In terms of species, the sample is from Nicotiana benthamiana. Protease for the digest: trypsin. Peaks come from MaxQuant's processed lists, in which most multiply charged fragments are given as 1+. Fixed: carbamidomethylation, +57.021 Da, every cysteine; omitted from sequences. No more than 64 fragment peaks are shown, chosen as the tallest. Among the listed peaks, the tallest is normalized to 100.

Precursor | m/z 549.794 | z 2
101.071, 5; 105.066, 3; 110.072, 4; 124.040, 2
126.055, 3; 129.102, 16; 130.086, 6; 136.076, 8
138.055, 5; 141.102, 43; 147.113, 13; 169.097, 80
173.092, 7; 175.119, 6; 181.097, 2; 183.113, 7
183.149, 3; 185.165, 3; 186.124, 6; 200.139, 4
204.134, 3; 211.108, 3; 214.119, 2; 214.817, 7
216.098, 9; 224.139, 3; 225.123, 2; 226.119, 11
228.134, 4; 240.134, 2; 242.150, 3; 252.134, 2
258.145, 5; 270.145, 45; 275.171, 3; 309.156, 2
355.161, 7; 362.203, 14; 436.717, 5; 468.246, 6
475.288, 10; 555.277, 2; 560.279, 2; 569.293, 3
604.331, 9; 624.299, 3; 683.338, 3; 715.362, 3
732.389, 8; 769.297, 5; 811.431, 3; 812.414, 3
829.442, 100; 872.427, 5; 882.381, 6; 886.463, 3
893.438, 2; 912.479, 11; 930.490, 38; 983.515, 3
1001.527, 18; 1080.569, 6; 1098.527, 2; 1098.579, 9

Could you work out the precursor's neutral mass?
Result 1097.573 Da; calc: (m/z − 1.00728) × 2.

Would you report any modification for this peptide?
No, nothing to report.

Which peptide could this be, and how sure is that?
PATPQELSQK, almost certain

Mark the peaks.
101.071 imm Q; 129.102 y1-H2O; 130.086 y1-NH3; 141.102 a2; 147.113 y1; 169.097 b2; 173.092 internal-AT; 216.098 internal-SQ; 226.119 internal-PQ; 242.150 a3; 252.134 b3-H2O; 258.145 y2-NH3; 270.145 b3; 275.171 y2; 355.161 internal-PQE; 362.203 y3; 468.246 internal-PQEL; 475.288 y4; 555.277 internal-PQELS; 604.331 y5; 624.299 b6; 683.338 internal-PQELSQ; 715.362 y6-NH3; 732.389 y6; 811.431 y7-H2O; 812.414 y7-NH3; 829.442 y7; 912.479 y8-H2O; 930.490 y8; 983.515 y9-H2O; 1001.527 y9; 1098.579 precursor

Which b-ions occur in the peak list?
b2, b3 and b6.

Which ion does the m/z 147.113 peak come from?
That's y1 at m/z 147.113, in other words the last residue (K), charge 1+.

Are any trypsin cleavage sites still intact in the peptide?
No, none.

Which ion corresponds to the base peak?
m/z 829.442 represents y7, namely the last 7 residues (PQELSQK), charge 1+.